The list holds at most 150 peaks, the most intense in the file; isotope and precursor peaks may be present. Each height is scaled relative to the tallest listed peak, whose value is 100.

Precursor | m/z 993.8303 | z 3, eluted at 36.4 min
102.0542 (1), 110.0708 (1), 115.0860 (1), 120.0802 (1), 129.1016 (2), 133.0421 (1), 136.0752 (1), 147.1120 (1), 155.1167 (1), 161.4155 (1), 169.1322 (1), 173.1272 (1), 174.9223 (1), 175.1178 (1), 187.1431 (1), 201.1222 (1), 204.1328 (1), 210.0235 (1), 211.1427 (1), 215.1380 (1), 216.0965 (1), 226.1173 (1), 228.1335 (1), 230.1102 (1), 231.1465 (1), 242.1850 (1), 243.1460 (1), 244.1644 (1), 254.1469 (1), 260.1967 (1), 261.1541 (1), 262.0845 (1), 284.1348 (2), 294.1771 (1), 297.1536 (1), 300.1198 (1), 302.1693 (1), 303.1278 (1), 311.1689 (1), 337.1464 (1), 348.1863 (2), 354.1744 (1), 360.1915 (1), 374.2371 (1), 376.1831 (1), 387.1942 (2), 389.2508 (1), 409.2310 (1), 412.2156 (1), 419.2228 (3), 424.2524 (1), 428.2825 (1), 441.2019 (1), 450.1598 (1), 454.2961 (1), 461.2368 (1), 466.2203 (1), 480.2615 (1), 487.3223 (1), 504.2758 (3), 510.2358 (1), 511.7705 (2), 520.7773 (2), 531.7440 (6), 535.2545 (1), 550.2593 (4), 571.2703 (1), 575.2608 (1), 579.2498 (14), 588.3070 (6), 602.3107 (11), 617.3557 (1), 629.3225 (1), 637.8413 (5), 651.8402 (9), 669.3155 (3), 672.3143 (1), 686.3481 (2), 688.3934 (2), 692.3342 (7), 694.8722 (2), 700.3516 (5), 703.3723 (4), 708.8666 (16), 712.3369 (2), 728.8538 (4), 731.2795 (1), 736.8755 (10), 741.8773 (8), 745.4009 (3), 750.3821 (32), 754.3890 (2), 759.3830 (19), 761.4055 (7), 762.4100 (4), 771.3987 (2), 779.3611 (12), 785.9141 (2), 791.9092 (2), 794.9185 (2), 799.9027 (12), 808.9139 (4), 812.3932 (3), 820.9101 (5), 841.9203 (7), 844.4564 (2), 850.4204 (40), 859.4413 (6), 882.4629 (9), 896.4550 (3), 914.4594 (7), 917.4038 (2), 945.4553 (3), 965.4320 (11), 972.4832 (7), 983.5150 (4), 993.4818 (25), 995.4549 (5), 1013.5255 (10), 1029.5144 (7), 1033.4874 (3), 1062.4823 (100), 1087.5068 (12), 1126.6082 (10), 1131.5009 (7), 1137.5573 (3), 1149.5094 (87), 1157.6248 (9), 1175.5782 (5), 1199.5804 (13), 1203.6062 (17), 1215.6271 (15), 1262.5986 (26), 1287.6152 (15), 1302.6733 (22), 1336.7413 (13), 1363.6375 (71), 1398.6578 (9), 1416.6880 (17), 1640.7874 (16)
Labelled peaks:
immonium H	110.0708
immonium F	120.0802
y1-H2O	129.1016
immonium C(cam)	133.0421
immonium Y	136.0752
y1	147.1120
internal-TV-CO	173.1272
internal-TI-CO	187.1431
internal-TV	201.1222
y2	204.1328
internal-TI	215.1380
internal-NT	216.0965
b2	242.1850
y3	261.1541
internal-TVT	302.1693
y4	348.1863
internal-LFD	376.1831
b3	389.2508
y5	419.2228
b4	504.2758
b10-H2O^2+	511.7705
b10^2+	520.7773
y11^2+	531.7440
y12^2+	575.2608
y6	579.2498
b11^2+	602.3107
b5	617.3557
b12^2+	651.8402
b6	688.3934
y7	692.3342
b13-NH3^2+	700.3516
b13^2+	708.8666
b14-H2O^2+	750.3821
b14^2+	759.3830
y8	779.3611
b15-H2O^2+	799.9027
b15^2+	808.9139
b16-H2O^2+	850.4204
b16^2+	859.4413
b8	882.4629
y10	965.4320
b9	983.5150
y11	1062.4823
y12-H2O	1131.5009
y23-H2O^2+	1137.5573
y12	1149.5094
b11	1203.6062
y13	1262.5986
y26-NH3^2+	1287.6152
b12	1302.6733
y14	1363.6375
b13	1416.6880
Candidate: KLFDLAGHTGYVNTVTISPDASLC[+57.0215]ASGGK
ID confidence: secure
Also possible: none found
PTMs: carbamidomethylation on C24 | Mass error: -3.9 ppm | Explained intensity: 67% | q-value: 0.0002

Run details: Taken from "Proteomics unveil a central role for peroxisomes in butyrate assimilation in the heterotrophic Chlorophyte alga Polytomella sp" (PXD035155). Source organism: Polytomella sp. SAG 198.80. Sample conditions: strain: SAG 198.80; material: cells; medium: HAP medium with acetate (1 gC/L); time: exponential growth phase. enzyme=trypsin. Data acquired on Q Exactive HF.